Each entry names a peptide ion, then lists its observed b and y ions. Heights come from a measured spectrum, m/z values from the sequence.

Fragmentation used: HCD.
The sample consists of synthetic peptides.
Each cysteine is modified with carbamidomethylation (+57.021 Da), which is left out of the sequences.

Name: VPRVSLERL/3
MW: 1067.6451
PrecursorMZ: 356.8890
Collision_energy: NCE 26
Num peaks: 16
132.102 2 y1
177.118 1 b3++
197.128 1 b2
226.653 1 b4++
265.668 1 y4++
270.169 1 b5++
288.203 9 y2
353.230 4 b3
417.246 23 y3
436.769 25 y7++
452.298 1 b4
485.296 999 y8++
530.330 11 y4
539.330 6 b5
617.362 10 y5
716.430 13 y6

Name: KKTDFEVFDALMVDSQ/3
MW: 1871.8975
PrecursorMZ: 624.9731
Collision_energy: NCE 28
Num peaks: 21
129.102 279 b2++
147.076 999 y1
234.108 281 y2
257.197 36 b2
349.135 79 y3
424.729 42 b7++
448.204 39 y4
498.263 35 b8++
555.777 83 b9++
579.244 43 y5
591.295 214 b10++
620.340 37 b5
647.838 372 b11++
713.358 485 b12++
749.383 134 b6
762.892 196 b13++
820.405 296 b14++
848.451 127 b7
863.921 208 b15++
1181.584 57 b10
1294.668 47 b11

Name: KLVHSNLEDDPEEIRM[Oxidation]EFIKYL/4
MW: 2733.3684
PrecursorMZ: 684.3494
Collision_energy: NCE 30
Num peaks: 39
132.102 190 y1
239.660 72 b4++
242.186 253 b2
283.176 80 b5++
295.165 999 y2
340.198 409 b6++
341.255 167 b3
396.740 536 b7++
423.260 469 y3
453.244 118 y10+++
461.261 518 b8++
478.314 365 b4
518.775 318 b9++
528.609 628 y12+++
558.299 51 y8++
565.346 67 b5
566.952 67 y13+++
576.288 725 b10++
614.842 121 y9++
624.815 46 b11++
679.389 350 b6
683.413 62 y5
689.336 80 b12++
743.884 154 y11++
753.857 73 b13++
792.411 976 y12++
798.714 55 y19+++
810.399 54 b14++
849.924 178 y13++
869.432 79 y21+++
907.438 433 y14++
921.515 78 b8
971.959 238 y15++
1026.489 191 b17++
1028.501 50 y16++
1036.542 127 b9
1100.023 198 b18++
1151.569 240 b10
1156.565 189 b19++

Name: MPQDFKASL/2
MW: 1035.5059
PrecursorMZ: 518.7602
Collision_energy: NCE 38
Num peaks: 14
132.102 517 y1
219.134 792 y2
229.101 97 b2
290.171 61 y3
357.159 163 b3
418.266 525 y4
453.240 999 y8++
472.186 178 b4
565.334 432 y5
619.254 86 b5
680.361 610 y6
808.420 384 y7
818.387 39 b7
905.473 250 y8

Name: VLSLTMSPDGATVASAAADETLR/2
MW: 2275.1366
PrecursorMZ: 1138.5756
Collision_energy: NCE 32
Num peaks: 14
175.119 215 y1
213.160 177 b2
300.192 247 b3
389.251 115 y3
518.293 320 y4
704.357 177 y6
775.394 168 y7
933.464 369 y9
1004.501 457 y10
1103.569 206 y11
1204.617 188 y12
1332.675 208 y14
1544.755 999 y16
1631.787 313 y17

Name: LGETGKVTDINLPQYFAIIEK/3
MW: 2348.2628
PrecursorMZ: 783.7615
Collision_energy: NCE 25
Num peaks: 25
147.113 45 y1
171.113 46 b2
276.155 46 y2
300.155 43 b3
389.239 75 y3
401.203 24 b4
451.235 29 b9++
502.324 36 y4
507.777 70 b10++
554.805 999 y9++
564.798 454 b11++
573.361 46 y5
586.320 31 b6
611.348 86 y10++
621.340 236 b12++
685.388 42 b7
883.492 160 y7
901.463 146 b9
1011.551 96 y8
1014.547 143 b10
1025.565 59 y18++
1108.604 953 y9
1128.589 326 b11
1241.674 242 b12
1335.731 47 y11

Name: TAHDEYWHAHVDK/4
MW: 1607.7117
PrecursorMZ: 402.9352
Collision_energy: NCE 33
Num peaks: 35
147.113 867 y1
173.092 132 b2
181.108 664 y3++
213.093 44 b4++
236.126 66 y6+++
249.637 130 y4++
262.140 999 y2
285.156 158 y5++
298.152 22 y7+++
310.151 210 b3
347.479 13 b8+++
352.507 15 y8+++
353.685 915 y6++
361.208 546 y3
425.178 367 b4
446.725 243 y7++
452.185 19 b7++
479.550 293 y11+++
488.209 36 b12+++
498.267 465 y4
503.229 87 y12+++
520.715 16 b8++
528.257 99 y8++
554.221 310 b5
569.304 736 y5
592.778 49 y9++
624.763 14 b10++
650.291 125 y10++
706.363 417 y6
717.284 103 b6
718.821 24 y11++
892.442 76 y7
903.363 22 b7
1040.422 15 b8
1055.506 17 y8